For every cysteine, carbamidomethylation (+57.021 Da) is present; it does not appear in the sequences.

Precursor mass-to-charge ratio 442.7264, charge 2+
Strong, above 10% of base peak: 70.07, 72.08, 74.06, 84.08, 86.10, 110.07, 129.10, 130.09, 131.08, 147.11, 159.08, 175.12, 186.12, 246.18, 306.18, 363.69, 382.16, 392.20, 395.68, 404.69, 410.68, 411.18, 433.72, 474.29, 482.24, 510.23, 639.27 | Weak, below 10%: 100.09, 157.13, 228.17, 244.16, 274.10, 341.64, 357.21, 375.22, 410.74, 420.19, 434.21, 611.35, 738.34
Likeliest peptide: TGDHVEVK
How sure: 99%
PTMs: none; Formula: C37H61N11O14; Calculated mass: 883.4399 Da; Intensity explained: 81%; Bond coverage: 7 of 7; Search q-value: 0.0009; Neutral mass: 883.438 Da; Specificity: one end was not made by the enzyme; Order not fixed by the main ion series: none
Peak labels:
- 72.08: imm(V)
- 74.06: a1
- 84.08: imm(K-NH3)
- 110.07: imm(H)
- 129.10: y1-H2O
- 130.09: y1-NH3
- 131.08: a2
- 147.11: y1
- 159.08: b2
- 228.17: y2-H2O
- 246.18: y2
- 274.10: b3
- 306.18: y5++
- 357.21: y3-H2O
- 363.69: y6++
- 375.22: y3
- 392.20: y7++
- 433.72: precursor-H2O++
- 434.21: precursor-NH3++
- 474.29: y4
- 482.24: a5
- 510.23: b5
- 611.35: y5
- 639.27: b6
- 738.34: b7

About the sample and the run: Proteins were cut into peptides with trypsin.